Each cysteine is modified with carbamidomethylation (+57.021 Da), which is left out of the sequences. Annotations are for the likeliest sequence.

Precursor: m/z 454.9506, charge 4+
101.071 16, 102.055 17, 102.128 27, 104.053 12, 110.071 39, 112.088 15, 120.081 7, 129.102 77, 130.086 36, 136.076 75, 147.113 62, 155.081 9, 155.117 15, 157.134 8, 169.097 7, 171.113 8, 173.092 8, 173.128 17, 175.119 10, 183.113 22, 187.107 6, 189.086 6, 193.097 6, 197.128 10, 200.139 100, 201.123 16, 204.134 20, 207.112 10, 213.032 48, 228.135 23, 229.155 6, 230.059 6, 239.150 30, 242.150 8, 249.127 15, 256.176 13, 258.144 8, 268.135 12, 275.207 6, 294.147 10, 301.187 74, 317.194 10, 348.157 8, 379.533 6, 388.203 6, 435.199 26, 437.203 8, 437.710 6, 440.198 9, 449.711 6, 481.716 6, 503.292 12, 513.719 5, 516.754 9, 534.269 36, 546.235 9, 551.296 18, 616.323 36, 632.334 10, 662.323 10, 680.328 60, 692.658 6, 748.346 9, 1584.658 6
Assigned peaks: 147.113 = y1 +K | 204.134 = y2 +G | 301.187 = y3 +P | 748.346 = y6 +HYM(ox) | 440.198 = y7^2+ +M | 513.719 = y8^2+ +M(ox) | 256.176 = b2 +VR | 534.269 = b4 +YD | 662.323 = b5 +Q | 129.102 = y1-H2O | 130.086 = y1-NH3 | 187.107 = y2-NH3 | 481.716 = y8-CH4SO^2+ | 239.150 = b2-NH3 | 120.081 = b2-NH3^2+ | 435.199 = internal-RYD | 101.071 = Imm-Q | 102.055 = Imm-E | 104.053 = Imm-M | 110.071 = Imm-H | 112.088 = Imm-R-NH3 | 136.076 = Imm-Y
Proposed sequence: VRYDQEM(ox)MHYM(ox)PGK (moderate, 80%) or VRYDQEMM(ox)HYM(ox)PGK (very weak, 15%) or VRYDQEM(ox)M(ox)HYMPGK (very weak, 5%)
Protein's organism: Danio rerio

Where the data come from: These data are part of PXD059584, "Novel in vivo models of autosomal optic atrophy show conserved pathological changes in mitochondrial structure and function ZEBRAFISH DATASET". The sample under study is from Danio rerio. Conditions of this sample: material: larval heads. The digest was prepared with trypsin. The measurements were made on Q Exactive. Processing: isotope clusters collapsed and converted to charge 1; other peaks left as measured.